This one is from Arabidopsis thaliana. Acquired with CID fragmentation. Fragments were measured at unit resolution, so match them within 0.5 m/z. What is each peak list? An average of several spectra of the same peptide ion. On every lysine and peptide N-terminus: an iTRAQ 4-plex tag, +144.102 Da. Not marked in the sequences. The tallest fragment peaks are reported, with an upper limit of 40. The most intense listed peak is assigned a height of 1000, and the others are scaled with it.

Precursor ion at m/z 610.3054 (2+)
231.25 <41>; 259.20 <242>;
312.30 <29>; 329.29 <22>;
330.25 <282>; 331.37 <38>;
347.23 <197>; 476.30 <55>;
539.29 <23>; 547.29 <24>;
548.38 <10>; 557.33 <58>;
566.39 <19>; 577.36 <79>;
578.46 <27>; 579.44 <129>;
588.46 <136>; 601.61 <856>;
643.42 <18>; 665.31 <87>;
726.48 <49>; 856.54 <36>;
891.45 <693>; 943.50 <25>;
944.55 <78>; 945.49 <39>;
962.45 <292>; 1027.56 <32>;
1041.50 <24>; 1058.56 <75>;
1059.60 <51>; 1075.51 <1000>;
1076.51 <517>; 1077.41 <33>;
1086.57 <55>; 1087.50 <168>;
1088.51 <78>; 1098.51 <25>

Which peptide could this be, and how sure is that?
{"NAPESTEATR": "very strong, 99%"}

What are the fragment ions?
{"a1": 231.25, "b1": 259.20, "b2-H2O": 312.30, "y3-H2O": 329.29, "b2": 330.25, "y3": 347.23, "y4": 476.30, "b4-NH3": 539.29, "y5": 577.36, "y5 isotope": 578.46, "p-H2O++": 601.61, "b5": 643.42, "b6-H2O": 726.48, "b7-NH3": 856.54, "y9-H2O": 943.50, "b9-H2O": 1027.56}

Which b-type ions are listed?
b1, b2 and b5.